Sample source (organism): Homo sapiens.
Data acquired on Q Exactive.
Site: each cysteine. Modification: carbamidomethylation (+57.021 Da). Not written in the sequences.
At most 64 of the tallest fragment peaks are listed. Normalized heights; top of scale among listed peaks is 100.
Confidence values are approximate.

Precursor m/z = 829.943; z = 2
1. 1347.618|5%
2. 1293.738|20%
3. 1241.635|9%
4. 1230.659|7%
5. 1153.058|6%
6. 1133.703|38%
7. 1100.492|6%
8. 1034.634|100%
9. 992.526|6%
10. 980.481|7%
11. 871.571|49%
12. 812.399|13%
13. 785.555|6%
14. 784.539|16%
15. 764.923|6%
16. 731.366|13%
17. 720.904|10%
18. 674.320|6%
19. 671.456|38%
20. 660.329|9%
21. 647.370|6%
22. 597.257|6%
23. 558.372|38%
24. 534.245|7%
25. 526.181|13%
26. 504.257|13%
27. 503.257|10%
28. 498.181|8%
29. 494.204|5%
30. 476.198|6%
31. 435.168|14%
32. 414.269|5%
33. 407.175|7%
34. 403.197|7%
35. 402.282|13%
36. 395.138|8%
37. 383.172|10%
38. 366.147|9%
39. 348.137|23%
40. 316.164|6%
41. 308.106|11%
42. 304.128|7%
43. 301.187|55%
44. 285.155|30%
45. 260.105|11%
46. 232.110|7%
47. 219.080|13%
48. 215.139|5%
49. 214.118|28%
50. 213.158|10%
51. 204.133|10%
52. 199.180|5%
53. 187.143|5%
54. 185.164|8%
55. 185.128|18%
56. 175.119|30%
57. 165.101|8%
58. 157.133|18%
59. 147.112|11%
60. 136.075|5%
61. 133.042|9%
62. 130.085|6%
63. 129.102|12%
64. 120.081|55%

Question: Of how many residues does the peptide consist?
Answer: Residues: 14.

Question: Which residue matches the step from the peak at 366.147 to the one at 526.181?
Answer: Peak-to-peak difference 160.034; matches cysteine (C) with carbamidomethylation, residue mass 160.031.

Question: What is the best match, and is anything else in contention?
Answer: MSFCVYSILGVVKR
Confidence in the match: almost certain

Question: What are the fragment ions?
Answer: 120.081 [Imm-F] | 133.042 [Imm-C(cam)] | 136.075 [Imm-Y] | 175.119 [y1] | 219.080 [b2] | 232.110 [int CV-CO] | 260.105 [int CV] | 308.106 [int FC] | 348.137 [b3-H2O] | 366.147 [b3] | 395.138 [int SFC] | 402.282 [y3] | 407.175 [int FCV] | 494.204 [int SFCV] | 498.181 [a4] | 526.181 [b4] | 558.372 [y5] | 647.370 [y11 2+] | 671.456 [y6] | 720.904 [y12 2+] | 784.539 [y7] | 785.555 [y7 iso1] | 871.571 [y8] | 1034.634 [y9] | 1133.703 [y10] | 1293.738 [y11]

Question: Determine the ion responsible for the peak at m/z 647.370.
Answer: For m/z 647.370, the assignment is y11 2+: the last 11 residues (CVYSILGVVKR), charge 2+.

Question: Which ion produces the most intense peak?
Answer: The signal at m/z 1034.634 is annotated y9: the last 9 residues (YSILGVVKR), charge 1+.

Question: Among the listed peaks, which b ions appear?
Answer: b2, b3 and b4.

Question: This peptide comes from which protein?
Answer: Exportin-5 (XPO5, Q9HAV4), residues 721 to 734.